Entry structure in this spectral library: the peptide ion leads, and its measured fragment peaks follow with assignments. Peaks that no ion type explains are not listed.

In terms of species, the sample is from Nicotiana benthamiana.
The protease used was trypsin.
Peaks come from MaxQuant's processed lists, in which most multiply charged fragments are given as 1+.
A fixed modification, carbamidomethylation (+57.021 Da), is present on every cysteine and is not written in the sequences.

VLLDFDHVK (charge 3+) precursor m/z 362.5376
110.07  12 Imm-H, 120.08  17 Imm-F, 129.10  11 y1-H2O, 130.09  13 y1-NH3, 147.11  22 y1, 185.16  74 a2, 213.16  16 b2, 246.18  7 y2, 352.16  4 DHV internal, 383.24  19 y3
400.16  13 FDH internal, 498.27  15 y4, 499.23  9 FDHV internal, 515.19  26 DFDH internal, 627.32  5 y5-H2O, 645.34  41 y5, 742.35  8 y6-H2O, 760.36  100 y6, 873.45  16 y7
Chance of being right: 99%